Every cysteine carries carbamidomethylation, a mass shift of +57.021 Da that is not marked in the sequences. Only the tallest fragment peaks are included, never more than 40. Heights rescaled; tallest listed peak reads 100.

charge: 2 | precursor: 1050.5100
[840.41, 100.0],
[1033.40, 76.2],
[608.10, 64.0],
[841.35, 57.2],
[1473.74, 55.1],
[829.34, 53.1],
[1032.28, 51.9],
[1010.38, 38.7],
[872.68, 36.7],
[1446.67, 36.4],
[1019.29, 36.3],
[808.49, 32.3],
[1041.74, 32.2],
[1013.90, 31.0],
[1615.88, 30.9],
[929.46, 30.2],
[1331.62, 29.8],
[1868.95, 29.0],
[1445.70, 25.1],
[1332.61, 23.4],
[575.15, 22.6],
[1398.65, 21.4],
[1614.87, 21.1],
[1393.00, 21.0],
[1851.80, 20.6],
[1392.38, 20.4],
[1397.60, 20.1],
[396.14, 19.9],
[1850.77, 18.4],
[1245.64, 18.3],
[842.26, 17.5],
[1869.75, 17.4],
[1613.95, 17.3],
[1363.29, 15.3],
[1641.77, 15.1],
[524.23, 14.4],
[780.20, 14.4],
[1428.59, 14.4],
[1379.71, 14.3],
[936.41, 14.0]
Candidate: EINGAGINSSFAVHQDIDGR
P(correct): 0.99
Alternatives: n/a
Modified residues: none; Chemical formula: C88H138N28O32; Calculated monoisotopic mass: 2099.0032 Da; Precursor mass error: +1.1 ppm; Share of listed intensity explained: 54%; Species: Ceratopteris richardii
Fragment assignments: 396.14 -> b(4)-H2O; 524.23 -> b(6)-H2O; 575.15 -> y(5); 780.20 -> y(14)^2+; 808.49 -> y(15)^2+; 840.41 -> y(7); 841.35 -> y(7) isotope; 872.68 -> y(17)^2+; 929.46 -> y(18)^2+; 1010.38 -> y(9); 1041.74 -> p-H2O^2+; 1331.62 -> y(12); 1332.61 -> y(12) isotope; 1379.71 -> b(14)-H2O; 1397.60 -> b(14); 1398.65 -> b(14) isotope; 1428.59 -> y(13)-NH3; 1445.70 -> y(13); 1615.88 -> y(15); 1850.77 -> b(18)-H2O; 1851.80 -> b(18)-H2O isotope; 1868.95 -> b(18); 1869.75 -> b(18) isotope

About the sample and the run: The sample was prepared from Ceratopteris richardii. Peptides were generated by digestion with trypsin. Spectra from Orbitrap Fusion. Low-resolution MS/MS; allow 0.5 m/z on fragment masses.